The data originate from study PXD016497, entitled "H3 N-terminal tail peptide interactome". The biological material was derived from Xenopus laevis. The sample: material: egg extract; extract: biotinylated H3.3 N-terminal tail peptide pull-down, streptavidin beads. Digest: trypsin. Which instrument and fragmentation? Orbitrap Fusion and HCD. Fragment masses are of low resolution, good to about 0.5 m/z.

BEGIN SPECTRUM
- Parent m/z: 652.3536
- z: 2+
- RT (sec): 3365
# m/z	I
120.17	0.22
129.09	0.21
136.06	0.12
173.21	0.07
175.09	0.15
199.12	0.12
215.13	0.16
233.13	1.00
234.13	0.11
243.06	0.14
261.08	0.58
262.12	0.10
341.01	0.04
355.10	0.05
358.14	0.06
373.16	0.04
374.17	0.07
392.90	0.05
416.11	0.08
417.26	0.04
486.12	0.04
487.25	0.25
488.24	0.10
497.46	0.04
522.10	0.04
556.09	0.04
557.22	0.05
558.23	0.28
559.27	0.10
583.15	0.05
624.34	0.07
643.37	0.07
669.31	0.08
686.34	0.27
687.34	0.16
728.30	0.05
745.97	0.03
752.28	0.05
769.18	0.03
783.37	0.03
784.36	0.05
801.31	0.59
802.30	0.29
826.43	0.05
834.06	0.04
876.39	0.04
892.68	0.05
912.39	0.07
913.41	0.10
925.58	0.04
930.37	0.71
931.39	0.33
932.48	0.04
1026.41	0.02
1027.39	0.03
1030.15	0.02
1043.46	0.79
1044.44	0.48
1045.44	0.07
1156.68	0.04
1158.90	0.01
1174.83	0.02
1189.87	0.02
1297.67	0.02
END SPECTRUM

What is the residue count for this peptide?
Number of residues: 11.

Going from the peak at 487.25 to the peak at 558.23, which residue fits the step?
For a gap of 70.98, the match is alanine (A), with residue mass 71.04.

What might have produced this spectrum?
FLLEDQAAQIR
Conf.: 99%

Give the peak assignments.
{"233.13": "a(2)", "1043.46": "y(9)", "930.37": "y(8)", "801.31": "y(7)", "261.08": "b(2)", "1044.44": "y(9) iso1", "931.39": "y(8) iso1", "802.30": "y(7) iso1", "558.23": "y(5)", "686.34": "y(6)", "487.25": "y(4)", "687.34": "y(6) iso1", "175.09": "y(1)", "243.06": "b(2)-H2O", "913.41": "y(8)-NH3", "559.27": "y(5) iso1", "488.24": "y(4) iso1", "416.11": "y(3)", "669.31": "y(6)-NH3", "374.17": "b(3)", "643.37": "precursor-H2O++", "912.39": "y(8)-H2O", "784.36": "y(7)-NH3", "728.30": "b(6)-H2O", "1156.68": "y(10)", "783.37": "y(7)-H2O", "1026.41": "y(9)-NH3"}

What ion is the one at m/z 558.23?
What appears at m/z 558.23 is y(5), namely the last 5 residues (AAQIR), charge 1+.

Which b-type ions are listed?
b2 and b3.

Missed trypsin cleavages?
No.

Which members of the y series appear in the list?
y1, y3, y4, y5, y6, y7, y8, y9 and y10.